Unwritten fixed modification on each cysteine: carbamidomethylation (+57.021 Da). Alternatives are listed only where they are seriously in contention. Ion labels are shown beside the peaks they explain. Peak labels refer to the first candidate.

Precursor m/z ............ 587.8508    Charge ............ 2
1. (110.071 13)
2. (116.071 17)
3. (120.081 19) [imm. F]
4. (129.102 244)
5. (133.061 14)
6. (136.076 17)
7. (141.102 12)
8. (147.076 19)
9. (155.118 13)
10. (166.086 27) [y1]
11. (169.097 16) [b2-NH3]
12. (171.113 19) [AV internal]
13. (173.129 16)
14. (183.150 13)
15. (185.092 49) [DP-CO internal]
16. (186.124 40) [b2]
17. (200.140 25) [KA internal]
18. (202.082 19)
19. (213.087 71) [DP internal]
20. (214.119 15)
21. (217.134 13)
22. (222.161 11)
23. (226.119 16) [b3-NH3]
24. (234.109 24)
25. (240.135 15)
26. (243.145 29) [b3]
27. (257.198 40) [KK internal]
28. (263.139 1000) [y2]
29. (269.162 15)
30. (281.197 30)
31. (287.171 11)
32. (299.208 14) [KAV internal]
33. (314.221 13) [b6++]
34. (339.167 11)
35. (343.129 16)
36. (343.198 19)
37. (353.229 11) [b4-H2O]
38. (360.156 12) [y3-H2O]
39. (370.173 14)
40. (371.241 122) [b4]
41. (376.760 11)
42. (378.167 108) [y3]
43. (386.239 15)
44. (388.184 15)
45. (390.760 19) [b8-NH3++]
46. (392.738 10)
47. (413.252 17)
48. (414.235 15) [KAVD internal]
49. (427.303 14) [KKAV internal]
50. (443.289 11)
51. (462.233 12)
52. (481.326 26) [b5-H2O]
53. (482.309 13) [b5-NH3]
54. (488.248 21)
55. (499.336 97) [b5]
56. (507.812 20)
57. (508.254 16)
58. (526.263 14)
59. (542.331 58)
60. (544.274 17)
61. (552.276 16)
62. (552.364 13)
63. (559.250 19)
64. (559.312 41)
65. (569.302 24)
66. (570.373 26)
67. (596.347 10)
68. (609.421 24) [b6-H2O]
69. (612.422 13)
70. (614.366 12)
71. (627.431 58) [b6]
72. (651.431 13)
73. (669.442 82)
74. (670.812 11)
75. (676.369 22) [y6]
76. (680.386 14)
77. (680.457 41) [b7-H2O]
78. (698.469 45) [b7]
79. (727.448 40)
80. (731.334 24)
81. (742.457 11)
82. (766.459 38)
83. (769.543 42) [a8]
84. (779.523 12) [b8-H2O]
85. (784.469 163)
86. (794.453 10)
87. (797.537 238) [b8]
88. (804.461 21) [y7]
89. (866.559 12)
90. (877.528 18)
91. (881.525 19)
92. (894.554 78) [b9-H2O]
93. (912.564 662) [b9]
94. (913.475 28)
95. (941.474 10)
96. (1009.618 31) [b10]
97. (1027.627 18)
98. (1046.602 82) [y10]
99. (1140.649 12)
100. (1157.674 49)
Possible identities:
1) KGGKKKAVDPF (99%)
PTMs: none
Precursor error: +0.0 ppm
Backbone bonds with an ion: 10 of 10
Protein's organism: Caenorhabditis elegans
Cleavage: one end was not made by the enzyme

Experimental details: Organism of origin: Caenorhabditis elegans. The digestion used chymotrypsin.